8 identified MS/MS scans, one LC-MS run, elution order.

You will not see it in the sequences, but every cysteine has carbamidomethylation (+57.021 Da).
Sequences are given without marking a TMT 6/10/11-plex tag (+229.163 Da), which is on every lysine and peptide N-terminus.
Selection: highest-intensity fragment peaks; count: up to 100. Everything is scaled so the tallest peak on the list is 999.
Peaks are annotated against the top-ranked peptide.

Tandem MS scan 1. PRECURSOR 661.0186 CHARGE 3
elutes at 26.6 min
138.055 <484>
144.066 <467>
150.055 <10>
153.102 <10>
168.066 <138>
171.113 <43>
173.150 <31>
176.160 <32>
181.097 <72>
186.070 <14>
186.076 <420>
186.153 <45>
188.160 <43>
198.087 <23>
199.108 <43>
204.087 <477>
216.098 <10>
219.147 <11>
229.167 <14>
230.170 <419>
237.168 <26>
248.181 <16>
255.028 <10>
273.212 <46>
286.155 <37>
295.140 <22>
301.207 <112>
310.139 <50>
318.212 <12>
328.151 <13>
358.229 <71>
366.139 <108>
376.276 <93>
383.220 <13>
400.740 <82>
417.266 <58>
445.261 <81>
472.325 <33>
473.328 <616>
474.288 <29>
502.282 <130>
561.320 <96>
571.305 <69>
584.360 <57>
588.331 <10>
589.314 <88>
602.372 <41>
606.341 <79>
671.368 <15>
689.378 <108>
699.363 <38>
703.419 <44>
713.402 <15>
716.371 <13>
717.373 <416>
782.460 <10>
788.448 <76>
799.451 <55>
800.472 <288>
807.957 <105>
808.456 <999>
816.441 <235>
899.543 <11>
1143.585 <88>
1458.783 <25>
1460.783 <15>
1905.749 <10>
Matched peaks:
y1 +K 376.28
y2 +P 473.33
y2 2+ 237.17
y3 +E 602.37
y4 +T 703.42
y5 +P 800.47
y5 2+ 400.74
y6 +V 899.54
b1 +A 301.21
b2 +G 358.23
b3 +S 445.26
b4 +G 502.28
b5 +S 589.31
b6 +Q 717.37
b7 +V 816.44
b10 +PTE 1143.59
y3-H2O 584.36
y5-H2O 782.46
b5-H2O 571.31
b6-H2O 699.36
a1 273.21
a3 417.27
a4 474.29
a5 561.32
a6 689.38
a7 788.45
ox HexNAc fragment 138.06
ox HexNAc fragment 144.07
ox HexNAc-2H2O 168.07
ox HexNAc-H2O 186.08
ox HexNAc 204.09
ox HexHexNAc 366.14
Y0 2+ 808.46
int. PT-CO 171.11
int. PT-H2O 181.10
int. SQ-H2O 198.09
int. PT 199.11
int. SQ 216.10
int. PTE-H2O 310.14
int. PTE 328.15
cleaved tag 230.17
Peptide matches:
- AGSGSQVPTEPK, carrying O-linked sugar of composition HexNAc1Hex1 (+365.132 Da) at an undetermined site (fairly confident, 90%)

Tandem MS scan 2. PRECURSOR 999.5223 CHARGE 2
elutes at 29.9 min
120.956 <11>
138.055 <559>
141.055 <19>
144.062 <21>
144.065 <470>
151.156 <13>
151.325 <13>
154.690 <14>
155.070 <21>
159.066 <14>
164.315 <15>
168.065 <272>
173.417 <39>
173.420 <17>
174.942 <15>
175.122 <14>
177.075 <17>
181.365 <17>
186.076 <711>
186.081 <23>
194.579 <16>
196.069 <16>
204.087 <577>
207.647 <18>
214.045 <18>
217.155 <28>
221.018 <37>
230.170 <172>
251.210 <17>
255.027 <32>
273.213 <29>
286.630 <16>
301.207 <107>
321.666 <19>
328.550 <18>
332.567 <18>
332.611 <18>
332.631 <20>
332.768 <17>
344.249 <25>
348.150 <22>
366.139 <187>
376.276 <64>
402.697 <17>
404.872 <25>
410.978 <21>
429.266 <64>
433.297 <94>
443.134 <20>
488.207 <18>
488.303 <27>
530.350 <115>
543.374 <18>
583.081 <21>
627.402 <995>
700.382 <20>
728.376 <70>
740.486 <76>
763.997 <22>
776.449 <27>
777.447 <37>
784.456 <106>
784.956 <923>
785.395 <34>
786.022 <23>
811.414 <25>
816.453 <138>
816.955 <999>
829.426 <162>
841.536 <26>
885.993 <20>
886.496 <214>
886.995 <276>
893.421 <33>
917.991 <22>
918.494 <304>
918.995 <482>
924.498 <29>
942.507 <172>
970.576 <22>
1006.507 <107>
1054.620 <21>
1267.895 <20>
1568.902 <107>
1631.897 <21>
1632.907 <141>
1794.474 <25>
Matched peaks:
y1 +K 376.28
y2 +G 433.30
y3 +P 530.35
y4 +P 627.40
y5 +L 740.49
y6 +T 841.54
y7 +E 970.58
b1 +A 301.21
b2 +Q 429.27
b6 893.42
b7 +L 1006.51
b5-CH4SO 728.38
b6-CH4SO 829.43
b7-CH4SO 942.51
a1 273.21
a3 488.30
ox HexNAc fragment 138.06
ox HexNAc fragment 144.07
ox HexNAc-2H2O 168.07
ox HexNAc-H2O 186.08
ox HexNAc 204.09
ox HexHexNAc 366.14
Y0 2+ 816.96
Y1 2+ 918.49
Y0 1632.91
cleaved tag 230.17
Y1 2+ iso1 919.00
Peptide matches:
- AQSM(+15.99)ETLPPGK, carrying O-linked sugar of composition HexNAc1Hex1 (+365.132 Da) at an undetermined site (fairly confident, 90%)

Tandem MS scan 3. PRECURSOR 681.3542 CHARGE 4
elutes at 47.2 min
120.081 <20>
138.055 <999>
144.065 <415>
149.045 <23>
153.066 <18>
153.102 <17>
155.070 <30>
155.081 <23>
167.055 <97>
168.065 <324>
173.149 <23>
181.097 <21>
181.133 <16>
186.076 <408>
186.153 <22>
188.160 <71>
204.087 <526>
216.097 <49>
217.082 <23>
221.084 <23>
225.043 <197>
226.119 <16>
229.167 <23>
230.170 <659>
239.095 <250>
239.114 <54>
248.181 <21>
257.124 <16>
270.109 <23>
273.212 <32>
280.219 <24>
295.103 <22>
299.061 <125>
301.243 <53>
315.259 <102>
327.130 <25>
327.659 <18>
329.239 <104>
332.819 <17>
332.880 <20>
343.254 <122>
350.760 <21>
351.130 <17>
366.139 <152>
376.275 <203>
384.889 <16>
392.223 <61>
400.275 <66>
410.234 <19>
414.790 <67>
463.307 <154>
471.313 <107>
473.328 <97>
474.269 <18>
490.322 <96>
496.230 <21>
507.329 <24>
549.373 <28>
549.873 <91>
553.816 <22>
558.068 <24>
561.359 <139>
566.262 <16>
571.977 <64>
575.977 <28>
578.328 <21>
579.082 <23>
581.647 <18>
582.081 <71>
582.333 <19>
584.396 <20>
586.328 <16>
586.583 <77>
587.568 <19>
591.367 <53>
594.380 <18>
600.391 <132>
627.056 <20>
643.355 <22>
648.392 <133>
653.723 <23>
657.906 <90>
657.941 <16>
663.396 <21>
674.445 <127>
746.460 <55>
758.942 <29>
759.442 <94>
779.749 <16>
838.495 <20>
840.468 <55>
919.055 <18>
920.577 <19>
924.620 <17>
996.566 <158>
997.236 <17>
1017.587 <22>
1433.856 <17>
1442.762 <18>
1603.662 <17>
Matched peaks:
y1 +K 376.28
y2 +S 463.31
y3 +Q 591.37
b1 +I 343.25
b2 +F 490.32
b3 +A 561.36
b4 +I 674.45
b7 +SQQ 1017.59
a1 315.26
ox HexNAc fragment 138.06
ox HexNAc fragment 144.07
ox HexNAc-2H2O 168.07
ox HexNAc-H2O 186.08
ox HexNAc 204.09
ox HexHexNAc 366.14
Y0 2+ 996.57
int. SQ 216.10
int. QQ 257.12
immonium F 120.08
cleaved tag 230.17
Peptide matches:
- IFAISQQQQQQSK, carrying O-linked sugar of composition HexNAc2Hex2 (+730.264 Da) at an undetermined site (fairly confident, 90%)

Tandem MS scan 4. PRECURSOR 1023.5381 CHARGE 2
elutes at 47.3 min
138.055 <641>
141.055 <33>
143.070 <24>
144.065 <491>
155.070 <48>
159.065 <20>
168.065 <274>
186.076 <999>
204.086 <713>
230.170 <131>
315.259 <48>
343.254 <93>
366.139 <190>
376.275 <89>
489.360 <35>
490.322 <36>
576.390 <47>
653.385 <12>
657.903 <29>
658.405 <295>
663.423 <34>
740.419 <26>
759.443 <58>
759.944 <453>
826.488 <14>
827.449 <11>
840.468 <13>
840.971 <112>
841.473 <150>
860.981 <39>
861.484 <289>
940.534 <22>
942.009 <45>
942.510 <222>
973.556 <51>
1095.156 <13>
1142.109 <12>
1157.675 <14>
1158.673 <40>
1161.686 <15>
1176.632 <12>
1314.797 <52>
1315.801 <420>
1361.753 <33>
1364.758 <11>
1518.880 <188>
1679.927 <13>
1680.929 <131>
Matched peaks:
y1 +K 376.28
y2 +I 489.36
y3 +S 576.39
y4 +S 663.42
y5 +Y 826.49
y6 +F 973.56
b1 +I 343.25
b2 +F 490.32
b3 +Y 653.39
b4 +S 740.42
b5 +S 827.45
b6 +I 940.53
a1 315.26
ox HexNAc fragment 138.06
ox HexNAc fragment 144.07
ox HexNAc-2H2O 168.07
ox HexNAc-H2O 186.08
ox HexNAc 204.09
ox HexHexNAc 366.14
Y0 2+ 658.41
Y1 2+ 759.94
Y0 1315.80
Y1 1518.88
cleaved tag 230.17
Peptide matches:
- IFYSSIK plus O-linked sugar of composition HexNAc2Hex2 (+730.264 Da), site not determined (fairly confident, 90%)

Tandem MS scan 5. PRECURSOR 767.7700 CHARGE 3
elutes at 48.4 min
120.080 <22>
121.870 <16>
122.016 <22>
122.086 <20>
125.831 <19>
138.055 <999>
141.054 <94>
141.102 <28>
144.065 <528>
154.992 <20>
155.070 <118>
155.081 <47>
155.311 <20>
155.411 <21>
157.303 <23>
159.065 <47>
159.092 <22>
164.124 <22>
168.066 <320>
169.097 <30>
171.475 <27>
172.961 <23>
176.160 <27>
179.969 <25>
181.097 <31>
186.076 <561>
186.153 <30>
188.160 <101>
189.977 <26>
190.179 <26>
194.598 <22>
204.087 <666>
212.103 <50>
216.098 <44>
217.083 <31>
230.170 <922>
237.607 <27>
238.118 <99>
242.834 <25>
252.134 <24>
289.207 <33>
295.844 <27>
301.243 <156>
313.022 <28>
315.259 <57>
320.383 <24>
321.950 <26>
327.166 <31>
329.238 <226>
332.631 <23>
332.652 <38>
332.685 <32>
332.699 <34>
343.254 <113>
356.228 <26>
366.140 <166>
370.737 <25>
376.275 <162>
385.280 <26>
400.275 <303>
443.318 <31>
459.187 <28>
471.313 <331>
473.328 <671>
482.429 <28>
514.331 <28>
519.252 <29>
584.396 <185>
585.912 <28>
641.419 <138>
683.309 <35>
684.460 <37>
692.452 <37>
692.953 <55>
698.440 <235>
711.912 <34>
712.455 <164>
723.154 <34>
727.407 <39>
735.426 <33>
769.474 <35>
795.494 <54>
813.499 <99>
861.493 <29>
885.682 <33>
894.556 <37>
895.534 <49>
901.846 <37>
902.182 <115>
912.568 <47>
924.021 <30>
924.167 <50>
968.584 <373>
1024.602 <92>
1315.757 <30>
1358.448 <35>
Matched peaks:
y1 +K 376.28
y2 +P 473.33
y4 +PA 641.42
y5 +G 698.44
y6 +A 769.47
y9 +GPT 1024.60
b1 +V 329.24
b2 +A 400.28
b3 +A 471.31
b4 +L 584.40
b5 +Q 712.46
b6 +T 813.50
b7 +V 912.57
b6-H2O 795.49
b7-H2O 894.56
a1 301.24
a3 443.32
a5 684.46
ox HexNAc fragment 138.06
ox HexNAc fragment 144.07
ox HexNAc-2H2O 168.07
ox HexNAc-H2O 186.08
ox HexNAc 204.09
ox HexHexNAc 366.14
Y0 2+ 968.58
int. PA-CO 141.10
int. GP 155.08
int. PA 169.10
int. GPTA 327.17
cleaved tag 230.17
Peptide matches:
- VAALQTVGPTAGPAPK plus O-linked sugar of composition HexNAc1Hex1 (+365.132 Da), site not determined (fairly confident, 90%)

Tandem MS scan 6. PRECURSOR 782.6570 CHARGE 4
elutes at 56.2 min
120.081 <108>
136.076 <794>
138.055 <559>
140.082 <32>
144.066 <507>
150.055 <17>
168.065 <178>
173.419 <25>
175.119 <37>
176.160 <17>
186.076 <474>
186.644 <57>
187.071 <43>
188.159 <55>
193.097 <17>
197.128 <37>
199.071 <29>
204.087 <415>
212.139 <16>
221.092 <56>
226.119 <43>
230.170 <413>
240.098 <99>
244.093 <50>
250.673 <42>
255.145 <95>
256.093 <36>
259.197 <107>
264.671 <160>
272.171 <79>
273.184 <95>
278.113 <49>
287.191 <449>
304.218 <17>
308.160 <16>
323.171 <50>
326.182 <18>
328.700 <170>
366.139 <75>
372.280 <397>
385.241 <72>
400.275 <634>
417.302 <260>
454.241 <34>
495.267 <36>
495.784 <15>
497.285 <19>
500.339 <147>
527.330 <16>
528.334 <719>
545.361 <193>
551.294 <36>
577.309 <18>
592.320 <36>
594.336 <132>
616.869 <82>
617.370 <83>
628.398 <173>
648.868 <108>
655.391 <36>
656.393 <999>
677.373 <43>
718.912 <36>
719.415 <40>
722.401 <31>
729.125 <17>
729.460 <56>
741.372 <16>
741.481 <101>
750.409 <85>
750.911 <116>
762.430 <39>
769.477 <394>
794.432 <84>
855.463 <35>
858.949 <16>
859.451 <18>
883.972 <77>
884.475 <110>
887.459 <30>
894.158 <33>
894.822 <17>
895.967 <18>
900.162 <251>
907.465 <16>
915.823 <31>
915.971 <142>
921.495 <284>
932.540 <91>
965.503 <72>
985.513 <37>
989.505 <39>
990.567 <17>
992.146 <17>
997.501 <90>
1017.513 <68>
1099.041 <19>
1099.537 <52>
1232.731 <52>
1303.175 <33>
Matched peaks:
y1 +R 175.12
y2 +P 272.17
y4 +PQ 497.29
y5 +P 594.34
y6 +M(+15.99) 741.37
y9 2+ +PTK 648.87
y10 2+ +F 722.40
y11 2+ +G 750.91
y12 2+ +S 794.43
y13 2+ +E 858.95
y14 2+ +G 887.46
y15 2+ +G 915.97
y16 2+ +Y 997.50
b1 +G 287.19
b2 +I 400.28
b3 +Q 528.33
b4 +Q 656.39
b5 +L 769.48
b6 +Y 932.54
y2-NH3 255.15
y5-NH3 577.31
y6-CH4SO 677.37
y9-CH4SO 1232.73
y9-CH4SO 2+ 616.87
y11-CH4SO 2+ 718.91
y12-CH4SO 2+ 762.43
y14-CH4SO 2+ 855.46
y15-CH4SO 2+ 883.97
y15-NH3 2+ 907.47
y16-CH4SO 2+ 965.50
a1 259.20
a2 372.28
a3 500.34
a4 628.40
a5 741.48
ox HexNAc fragment 138.06
ox HexNAc fragment 144.07
ox HexNAc-2H2O 168.07
ox HexNAc-H2O 186.08
ox HexNAc 204.09
ox HexHexNAc 366.14
Y0 3+ 921.50
int. GE 187.07
int. YG-CO 193.10
int. YG 221.09
int. PQ 226.12
int. GGE 244.09
int. YGG 278.11
int. PPQ 323.17
immonium F 120.08
immonium Y 136.08
cleaved tag 230.17
y9-CH4SO 2+ iso1 617.37
y11-CH4SO 2+ iso1 719.42
y13 2+ iso1 859.45
y15-CH4SO 2+ iso1 884.48
Peptide matches:
- GIQQLYGGESGFPTKM(+15.99)PPQPR and O-linked sugar of composition HexNAc1Hex1 (+365.132 Da), position not fixed by the fragments (fairly confident, 90%)

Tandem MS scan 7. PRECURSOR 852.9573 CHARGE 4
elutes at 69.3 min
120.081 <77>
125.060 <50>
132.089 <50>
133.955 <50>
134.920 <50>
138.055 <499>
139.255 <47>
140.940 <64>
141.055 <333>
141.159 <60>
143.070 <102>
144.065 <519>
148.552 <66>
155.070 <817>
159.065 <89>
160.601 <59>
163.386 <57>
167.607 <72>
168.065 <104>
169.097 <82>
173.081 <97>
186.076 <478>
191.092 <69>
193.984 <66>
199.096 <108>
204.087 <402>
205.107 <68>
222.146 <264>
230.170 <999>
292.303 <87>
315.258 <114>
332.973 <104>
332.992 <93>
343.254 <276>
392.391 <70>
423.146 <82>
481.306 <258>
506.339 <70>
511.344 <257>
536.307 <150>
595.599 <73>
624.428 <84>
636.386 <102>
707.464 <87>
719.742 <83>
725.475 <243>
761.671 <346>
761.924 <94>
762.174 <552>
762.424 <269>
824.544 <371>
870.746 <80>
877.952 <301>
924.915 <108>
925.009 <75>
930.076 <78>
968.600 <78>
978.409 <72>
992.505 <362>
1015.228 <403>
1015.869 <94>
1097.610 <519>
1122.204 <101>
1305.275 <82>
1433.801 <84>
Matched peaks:
y2 +CK 536.31
y11 2+ 877.95
y13 2+ +TQ 992.51
b1 +L 343.25
b3 +PA 511.34
b4 +L 624.43
b5 +T 725.48
b6 +V 824.54
b7 2+ +H 481.31
b5-H2O 707.46
b10-H2O 2+ 636.39
a1 315.26
ox HexNAc fragment 138.06
ox HexNAc fragment 144.07
ox HexNAc-2H2O 168.07
ox HexNAc-H2O 186.08
ox HexNAc 204.09
Y0 4+ 761.67
Y0 3+ 1015.23
int. PA 169.10
immonium F 120.08
cleaved tag 230.17
Y0 4+ iso1 761.92
Peptide matches:
- LPALTVHVTQPKDGGFCEVCK and O-linked sugar of composition HexNAc1Hex1 (+365.132 Da), position not fixed by the fragments (fairly confident, 90%)

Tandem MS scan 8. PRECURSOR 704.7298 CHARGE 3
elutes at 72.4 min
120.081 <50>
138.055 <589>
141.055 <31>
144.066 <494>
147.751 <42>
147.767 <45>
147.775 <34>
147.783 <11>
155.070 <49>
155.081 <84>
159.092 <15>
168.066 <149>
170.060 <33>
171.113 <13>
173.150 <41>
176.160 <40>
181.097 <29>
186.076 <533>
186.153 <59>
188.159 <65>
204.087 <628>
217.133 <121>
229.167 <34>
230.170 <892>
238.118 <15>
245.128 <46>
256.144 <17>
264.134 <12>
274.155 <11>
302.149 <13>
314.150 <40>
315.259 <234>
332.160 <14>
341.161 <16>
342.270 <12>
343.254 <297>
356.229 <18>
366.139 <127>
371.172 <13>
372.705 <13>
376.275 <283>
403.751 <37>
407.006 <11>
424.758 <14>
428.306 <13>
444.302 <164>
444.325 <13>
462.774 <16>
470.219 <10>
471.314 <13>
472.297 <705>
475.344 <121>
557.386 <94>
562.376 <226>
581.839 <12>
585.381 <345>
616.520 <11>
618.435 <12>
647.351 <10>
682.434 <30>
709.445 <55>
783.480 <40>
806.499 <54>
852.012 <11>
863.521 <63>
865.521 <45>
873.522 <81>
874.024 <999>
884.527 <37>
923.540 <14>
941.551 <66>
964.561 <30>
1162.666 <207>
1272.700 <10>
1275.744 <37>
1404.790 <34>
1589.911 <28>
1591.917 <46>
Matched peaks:
y1 +K 376.28
y2 +V 475.34
y3 +S 562.38
y4 +F 709.45
y5 +P 806.50
y5 2+ 403.75
y6 +G 863.52
y7 +T 964.56
y9 +PT 1162.67
y9 2+ 581.84
y10 +L 1275.74
y11 +E 1404.79
b1 +I 343.25
b2 +E 472.30
b3 +L 585.38
b4 +P 682.43
b5 +T 783.48
b6 +T 884.53
b7 +G 941.55
b10 +PFS 1272.70
b7-H2O 923.54
a1 315.26
a2 444.30
a3 557.39
ox HexNAc fragment 138.06
ox HexNAc fragment 144.07
ox HexNAc-2H2O 168.07
ox HexNAc-H2O 186.08
ox HexNAc 204.09
ox HexHexNAc 366.14
Y0 2+ 874.02
int. GP 155.08
int. PF-CO 217.13
int. PF 245.13
int. GPF 302.15
int. PFS-H2O 314.15
int. PFS 332.16
immonium F 120.08
cleaved tag 230.17
Peptide matches:
- IELPTTGPFSVK plus O-linked sugar of composition HexNAc1Hex1 (+365.132 Da), site not determined (fairly confident, 90%)

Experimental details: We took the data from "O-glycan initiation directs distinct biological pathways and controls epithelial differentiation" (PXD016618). The analysed material came from Homo sapiens. Sample details: run type: fraction series; strain: HaCaT; material: keratinocyte cell line; extract: Jacalin lectin enriched desialylated O-glycopeptides; method: TMT10plex, Orbitrap Fusion, HCD/ETD; mixed conditions: wild type, GALNT1 knockout, GALNT2 knockout, GALNT3 knockout (three clones each); fraction: high pH fraction 7. Enzymatic digestion was performed using trypsin.